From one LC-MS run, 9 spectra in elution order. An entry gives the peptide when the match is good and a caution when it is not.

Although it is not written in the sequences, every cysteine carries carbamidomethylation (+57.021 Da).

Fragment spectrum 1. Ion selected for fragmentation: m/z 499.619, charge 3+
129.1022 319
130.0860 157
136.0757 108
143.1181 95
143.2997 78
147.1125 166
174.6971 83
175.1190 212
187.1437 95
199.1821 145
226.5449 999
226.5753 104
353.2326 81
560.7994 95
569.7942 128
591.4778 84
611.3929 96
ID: no peptide assigned

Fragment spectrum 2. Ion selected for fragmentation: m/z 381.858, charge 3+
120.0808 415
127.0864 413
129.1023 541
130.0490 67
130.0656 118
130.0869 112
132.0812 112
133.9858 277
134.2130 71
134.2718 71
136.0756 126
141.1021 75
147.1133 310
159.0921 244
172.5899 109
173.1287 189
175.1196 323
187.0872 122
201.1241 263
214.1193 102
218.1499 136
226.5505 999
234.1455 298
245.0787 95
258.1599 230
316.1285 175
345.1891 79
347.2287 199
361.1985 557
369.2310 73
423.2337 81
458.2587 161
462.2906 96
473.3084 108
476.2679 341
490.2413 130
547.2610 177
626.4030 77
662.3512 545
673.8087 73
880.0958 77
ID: KFFSSGEWR
Estimated confidence: probable
PTMs: none | Monoisotopic mass: 1142.5509 Da | Matched intensity: 26% | Source protein: fumarate reductase (NADH) (FOMPIDRAFT_1025451, S8FCR1)
Fragment matches:
immonium F 120.0808
immonium W 159.0921
y2-NH3^2+ 172.5899
y1 175.1196
b2-H2O 258.1599
y2 361.1985
b3 423.2337
y3 490.2413
y4 547.2610

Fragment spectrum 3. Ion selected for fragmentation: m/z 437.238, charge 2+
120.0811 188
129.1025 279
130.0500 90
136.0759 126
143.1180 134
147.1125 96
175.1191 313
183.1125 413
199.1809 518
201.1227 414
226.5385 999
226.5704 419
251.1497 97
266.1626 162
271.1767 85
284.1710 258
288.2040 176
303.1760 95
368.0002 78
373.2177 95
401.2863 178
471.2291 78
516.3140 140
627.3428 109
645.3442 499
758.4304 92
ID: EVEDILR
Estimated confidence: probable
PTMs: none | Monoisotopic mass: 872.4603 Da | Matched intensity: 23%
Fragment matches:
y1 175.1191
a2 201.1227
y2-NH3 271.1767
y2 288.2040
y3 401.2863
y4 516.3140
y5-H2O 627.3428

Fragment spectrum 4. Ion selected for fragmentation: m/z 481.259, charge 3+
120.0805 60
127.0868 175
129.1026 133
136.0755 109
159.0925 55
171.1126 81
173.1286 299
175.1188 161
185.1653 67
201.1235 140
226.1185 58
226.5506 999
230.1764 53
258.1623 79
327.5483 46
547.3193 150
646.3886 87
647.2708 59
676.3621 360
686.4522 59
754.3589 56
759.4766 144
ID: no confident match

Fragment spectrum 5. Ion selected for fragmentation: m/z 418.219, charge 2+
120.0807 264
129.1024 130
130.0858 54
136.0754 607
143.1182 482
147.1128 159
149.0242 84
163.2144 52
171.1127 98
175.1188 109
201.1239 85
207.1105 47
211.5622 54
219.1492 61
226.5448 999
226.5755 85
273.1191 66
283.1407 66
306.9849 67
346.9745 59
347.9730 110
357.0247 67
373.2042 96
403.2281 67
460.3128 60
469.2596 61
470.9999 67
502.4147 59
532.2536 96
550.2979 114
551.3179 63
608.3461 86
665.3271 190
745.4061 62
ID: GLDFIDR
Estimated confidence: possible
Fragment matches:
immonium F 120.0807
a2 143.1182
b2 171.1127
y1 175.1188
y2-NH3 273.1191
y3 403.2281
y4 550.2979
y5 665.3271

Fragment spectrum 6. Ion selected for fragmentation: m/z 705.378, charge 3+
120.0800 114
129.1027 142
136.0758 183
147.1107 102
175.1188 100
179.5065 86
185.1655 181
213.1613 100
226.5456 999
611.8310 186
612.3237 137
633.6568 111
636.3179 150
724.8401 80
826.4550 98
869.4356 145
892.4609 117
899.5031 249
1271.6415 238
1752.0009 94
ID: IVDKYSVSPPTTYLGAQFK
Estimated confidence: possible
Fragment matches:
immonium F 120.0800
y1-H2O 129.1027
immonium Y 136.0758
y1 147.1107
a2 185.1655
b2 213.1613
y11^2+ 611.8310
b12-NH3^2+ 636.3179
y7 826.4550
b8 892.4609
b12-NH3 1271.6415

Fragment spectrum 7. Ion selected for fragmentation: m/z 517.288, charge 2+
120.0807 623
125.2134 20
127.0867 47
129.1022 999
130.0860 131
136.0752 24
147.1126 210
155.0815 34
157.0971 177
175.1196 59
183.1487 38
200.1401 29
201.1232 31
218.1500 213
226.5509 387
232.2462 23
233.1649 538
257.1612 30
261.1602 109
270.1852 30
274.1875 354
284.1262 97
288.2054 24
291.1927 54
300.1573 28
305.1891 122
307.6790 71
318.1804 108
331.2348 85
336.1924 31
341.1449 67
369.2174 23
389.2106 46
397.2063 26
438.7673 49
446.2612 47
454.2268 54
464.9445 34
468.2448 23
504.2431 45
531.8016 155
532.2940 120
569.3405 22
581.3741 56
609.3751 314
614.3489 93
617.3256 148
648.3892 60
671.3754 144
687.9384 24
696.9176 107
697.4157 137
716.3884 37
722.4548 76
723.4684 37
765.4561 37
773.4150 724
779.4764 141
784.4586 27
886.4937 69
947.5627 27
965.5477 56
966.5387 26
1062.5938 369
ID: not identified
Seems to contain ions of: GVPLRLEIGPADLAK, 3+, precursor 516.98. Ions: y1 147.1126, b2 157.0971, y2 218.1500, y3 331.2348, y4 446.2612, y6 614.3489, y7 671.3754, y8 784.4586

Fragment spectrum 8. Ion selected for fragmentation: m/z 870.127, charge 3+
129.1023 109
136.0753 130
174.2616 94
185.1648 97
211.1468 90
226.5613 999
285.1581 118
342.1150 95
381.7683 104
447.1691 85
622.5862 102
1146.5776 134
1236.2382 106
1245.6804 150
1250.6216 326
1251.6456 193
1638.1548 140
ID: YKTGPNLVICVLPEGATDVYTAVK
Estimated confidence: possible
Fragment matches:
y1-H2O 129.1023
immonium Y 136.0753
b10 1146.5776
b11 1245.6804
y12 1250.6216

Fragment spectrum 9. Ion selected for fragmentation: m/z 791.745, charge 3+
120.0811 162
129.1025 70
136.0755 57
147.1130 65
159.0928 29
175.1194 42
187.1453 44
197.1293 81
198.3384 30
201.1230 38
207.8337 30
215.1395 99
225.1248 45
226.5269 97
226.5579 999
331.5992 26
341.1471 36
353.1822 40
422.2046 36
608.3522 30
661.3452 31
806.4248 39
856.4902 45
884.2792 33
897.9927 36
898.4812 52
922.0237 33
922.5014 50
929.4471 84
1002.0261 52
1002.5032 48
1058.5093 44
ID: no confident match

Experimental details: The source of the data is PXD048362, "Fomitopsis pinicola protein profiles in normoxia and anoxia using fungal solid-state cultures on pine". The sample was obtained from Fomitopsis pinicola. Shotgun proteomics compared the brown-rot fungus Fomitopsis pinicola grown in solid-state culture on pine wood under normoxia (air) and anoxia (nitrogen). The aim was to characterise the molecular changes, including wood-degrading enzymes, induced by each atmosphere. Proteolytic enzyme: trypsin. Acquisition was done on Orbitrap Exploris 480.